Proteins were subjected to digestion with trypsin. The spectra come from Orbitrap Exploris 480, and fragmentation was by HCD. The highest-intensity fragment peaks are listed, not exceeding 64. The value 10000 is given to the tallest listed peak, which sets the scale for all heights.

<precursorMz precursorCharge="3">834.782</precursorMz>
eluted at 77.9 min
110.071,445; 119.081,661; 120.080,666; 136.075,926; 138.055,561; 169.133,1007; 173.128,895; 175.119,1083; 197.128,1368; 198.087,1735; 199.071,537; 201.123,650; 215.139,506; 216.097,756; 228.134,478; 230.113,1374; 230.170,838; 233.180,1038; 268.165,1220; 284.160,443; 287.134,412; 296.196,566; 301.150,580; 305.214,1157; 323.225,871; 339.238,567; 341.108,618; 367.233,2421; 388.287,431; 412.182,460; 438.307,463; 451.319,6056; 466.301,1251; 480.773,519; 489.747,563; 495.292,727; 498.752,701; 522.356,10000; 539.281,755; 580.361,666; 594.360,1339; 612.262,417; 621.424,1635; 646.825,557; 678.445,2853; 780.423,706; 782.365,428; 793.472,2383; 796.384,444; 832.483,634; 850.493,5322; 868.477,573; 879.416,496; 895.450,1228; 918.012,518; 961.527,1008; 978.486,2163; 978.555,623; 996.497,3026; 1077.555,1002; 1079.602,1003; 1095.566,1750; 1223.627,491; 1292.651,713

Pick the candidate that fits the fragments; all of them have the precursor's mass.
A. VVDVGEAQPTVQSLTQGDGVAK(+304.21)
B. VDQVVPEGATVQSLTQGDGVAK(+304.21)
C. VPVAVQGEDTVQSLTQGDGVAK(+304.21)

Best fit: C

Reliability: secure, 98%
Interpreted peaks:
ion	m/z
y1	451.319
y2	522.356
y3	621.424
y4	678.445
y5	793.472
y6	850.493
y7	978.555
y8	1079.602
b2	197.128
b3	296.196
b4	367.233
b5	466.301
b6	594.360
b8	780.423
b9	895.450
b10	996.497
b11	1095.566
b12	1223.627
y6-H2O	832.483
y7-NH3	961.527
y7-H2O++	480.773
b10-H2O	978.486
b11-H2O	1077.555
b13-H2O	1292.651
a2	169.133
a4	339.238
a5	438.307
int TV-CO	173.128
int QS-H2O	198.087
int TV	201.123
int LT	215.139
int QS	216.097
int VQ	228.134
int TQ	230.113
int PVA	268.165
int TQG	287.134
int PVAVQ	495.292
tag ion	305.214